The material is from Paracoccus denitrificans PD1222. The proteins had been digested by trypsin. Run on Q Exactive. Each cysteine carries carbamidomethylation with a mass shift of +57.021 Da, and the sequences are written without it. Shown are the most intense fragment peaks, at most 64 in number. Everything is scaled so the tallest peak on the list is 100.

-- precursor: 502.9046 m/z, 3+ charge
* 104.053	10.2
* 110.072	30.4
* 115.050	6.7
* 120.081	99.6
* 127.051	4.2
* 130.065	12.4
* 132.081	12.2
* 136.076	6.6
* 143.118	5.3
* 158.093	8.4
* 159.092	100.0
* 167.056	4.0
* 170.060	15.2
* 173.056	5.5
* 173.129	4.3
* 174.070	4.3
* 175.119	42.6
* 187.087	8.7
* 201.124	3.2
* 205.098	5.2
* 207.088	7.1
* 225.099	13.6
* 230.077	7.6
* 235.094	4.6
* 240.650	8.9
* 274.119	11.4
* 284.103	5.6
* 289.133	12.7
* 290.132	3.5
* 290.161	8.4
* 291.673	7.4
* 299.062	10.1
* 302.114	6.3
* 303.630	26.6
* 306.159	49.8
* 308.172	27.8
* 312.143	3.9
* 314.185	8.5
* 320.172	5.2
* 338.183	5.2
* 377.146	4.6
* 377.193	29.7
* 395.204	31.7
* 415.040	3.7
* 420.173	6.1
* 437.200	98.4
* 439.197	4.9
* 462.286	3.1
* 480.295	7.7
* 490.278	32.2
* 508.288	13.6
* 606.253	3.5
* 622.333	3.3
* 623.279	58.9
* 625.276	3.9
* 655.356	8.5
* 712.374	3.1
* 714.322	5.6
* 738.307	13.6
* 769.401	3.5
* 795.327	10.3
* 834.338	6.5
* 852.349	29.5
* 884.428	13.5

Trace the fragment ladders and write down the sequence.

The precursor is at m/z 502.9046, its charge is 3+, and its neutral mass is 1505.692 Da.

y series read C-terminus first; origin at water plus a proton (19.018):
y1 175.119: +156.101 = R
y2 306.159: +131.040 = M
y3 437.200: +131.041 = M
y4 623.279: +186.079 = W
y5 738.307: +115.028 = D
y6 795.327: +57.020 = G
y7 852.349: +57.022 = G
From the last y ion to the intact peptide (MH+): 654.35 = a stretch that the mass alone does not identify

b ions: N-terminus first, starting mass one proton (1.007):
b(n) 308.172: +307.165 = a stretch that the mass alone does not identify
b(n) 395.204: +87.032 = S
b(n) 508.288: +113.084 = L/I
b(n) 655.356: +147.068 = F
b(n) 712.374: +57.018 = G
b(n) 769.401: +57.027 = G
b(n) 884.428: +115.027 = D

That gives {307.165}SLFGGDWMMR; these steps do not settle the rest. Each L may be isoleucine.

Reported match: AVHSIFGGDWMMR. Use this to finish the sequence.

Gap 307.165 -> AVH (307.164)
Calculated mass 1505.691 Da; observed 1505.692 Da.

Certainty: confident, 99%
Interpreted peaks: 159.092: imm(W), 120.081: imm(F), 437.200: y3+, 623.279: y4+, 306.159: y2+, 175.119: y1+, 490.278: b5-H2O+, 395.204: b4+, 110.072: imm(H), 377.193: b4-H2O+, 852.349: y7+, 308.172: b3+, 303.630: y4-NH3++, 508.288: b5+, 738.307: y5+, 225.099: int. HS, 884.428: b9+, 289.133: y2-NH3+, 274.119: int. DW-CO, 795.327: y6+, 104.053: imm(M), 655.356: b6+, 290.161: b3-H2O+, 158.093: y1-NH3+, 480.295: a5+, 230.077: int. GGD, 207.088: int. HS-H2O, 115.050: int. GG, 834.338: y7-H2O+, 302.114: int. DW, 420.173: y3-NH3+, 173.056: int. GD, 143.118: a2+, 338.183: int. HSI, 320.172: int. HSI-H2O, 205.098: int. FG, 377.146: int. FGGD, 173.129: int. SI-CO, 312.143: y4++, 769.401: b8+, 606.253: y4-NH3+, 201.124: int. SI, 712.374: b7+